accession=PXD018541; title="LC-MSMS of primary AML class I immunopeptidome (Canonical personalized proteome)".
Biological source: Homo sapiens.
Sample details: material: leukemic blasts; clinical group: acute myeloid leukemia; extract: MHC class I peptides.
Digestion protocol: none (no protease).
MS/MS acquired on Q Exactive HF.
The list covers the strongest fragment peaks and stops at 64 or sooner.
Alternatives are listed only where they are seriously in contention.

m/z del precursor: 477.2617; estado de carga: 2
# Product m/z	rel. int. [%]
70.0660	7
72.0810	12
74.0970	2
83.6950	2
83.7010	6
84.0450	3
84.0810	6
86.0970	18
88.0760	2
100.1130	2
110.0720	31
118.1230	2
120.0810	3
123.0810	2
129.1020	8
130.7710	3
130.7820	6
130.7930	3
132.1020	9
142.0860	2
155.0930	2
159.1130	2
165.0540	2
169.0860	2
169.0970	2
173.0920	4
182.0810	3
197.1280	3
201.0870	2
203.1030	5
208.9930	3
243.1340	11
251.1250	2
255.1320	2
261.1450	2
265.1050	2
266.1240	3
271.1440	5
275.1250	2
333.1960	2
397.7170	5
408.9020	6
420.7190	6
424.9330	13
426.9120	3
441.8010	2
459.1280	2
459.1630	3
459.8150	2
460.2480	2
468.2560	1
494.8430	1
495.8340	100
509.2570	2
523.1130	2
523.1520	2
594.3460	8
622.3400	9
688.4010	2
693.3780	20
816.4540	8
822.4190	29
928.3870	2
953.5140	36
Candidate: HQRSIAEL (secure)
Modifications: none; Elemental formula: C40H68N14O13; Precursor error: -0.2 ppm; Matched intensity: 43%; Cleavages seen: 6 of 7; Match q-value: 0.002; Source protein: V-type proton ATPase subunit d 1 (ATP6V0D1, P61421); Observed mass: 952.509 Da; Order not shown by the fragments: R3-S4
Annotation: {"84.0450": "imm E-H2O", "86.0970": "imm L/I", "110.0720": "imm H", "132.1020": "y1", "243.1340": "y2-H2O", "255.1320": "b4(2+)", "261.1450": "y2", "266.1240": "b2", "468.2560": "precursor-H2O(2+)", "509.2570": "b4", "594.3460": "a5", "622.3400": "b5", "688.4010": "y6", "693.3780": "b6", "816.4540": "y7", "822.4190": "b7", "953.5140": "precursor"}